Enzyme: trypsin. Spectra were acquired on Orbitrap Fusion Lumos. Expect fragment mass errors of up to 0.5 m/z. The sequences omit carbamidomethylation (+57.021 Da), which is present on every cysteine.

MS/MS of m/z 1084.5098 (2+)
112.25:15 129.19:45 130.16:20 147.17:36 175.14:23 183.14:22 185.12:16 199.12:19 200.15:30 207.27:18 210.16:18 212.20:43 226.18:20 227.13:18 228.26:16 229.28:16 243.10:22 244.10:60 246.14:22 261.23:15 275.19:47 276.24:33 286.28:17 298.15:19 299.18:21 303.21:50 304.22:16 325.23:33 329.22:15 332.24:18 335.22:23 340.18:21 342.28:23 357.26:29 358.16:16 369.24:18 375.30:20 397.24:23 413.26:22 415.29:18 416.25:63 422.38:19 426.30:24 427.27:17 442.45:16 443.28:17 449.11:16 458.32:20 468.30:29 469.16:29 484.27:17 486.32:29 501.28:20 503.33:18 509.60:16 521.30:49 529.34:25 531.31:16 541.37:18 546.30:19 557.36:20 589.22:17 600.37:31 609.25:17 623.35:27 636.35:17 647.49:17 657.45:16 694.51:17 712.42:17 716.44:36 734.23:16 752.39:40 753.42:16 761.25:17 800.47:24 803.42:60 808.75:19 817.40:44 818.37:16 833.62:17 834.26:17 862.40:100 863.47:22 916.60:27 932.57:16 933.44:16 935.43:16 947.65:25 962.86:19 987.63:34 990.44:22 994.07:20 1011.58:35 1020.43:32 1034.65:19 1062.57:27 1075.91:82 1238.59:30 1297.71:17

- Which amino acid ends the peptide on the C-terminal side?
  K, lysine.

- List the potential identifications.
  QDLEMEALTFKPEDWGMK
Estimated confidence: high, 99%
Also possible: nothing close

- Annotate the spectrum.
  129.19: y1-H2O, 147.17: y1, 226.18: b2-H2O, 244.10: b2, 329.22: a3, 335.22: y3, 340.18: b3-NH3, 357.26: b3, 458.32: a4, 468.30: b4-H2O, 469.16: b4-NH3, 486.32: b4, 503.33: y4-H2O, 521.30: y4, 589.22: a5, 600.37: b5-NH3, 636.35: y5, 817.40: b7, 818.37: b7+i, 862.40: y7, 863.47: y7+i, 990.44: y8, 1011.58: b17²⁺ or y17-H2O²⁺, 1020.43: y17²⁺, 1075.91: parent-H2O²⁺, 1238.59: y10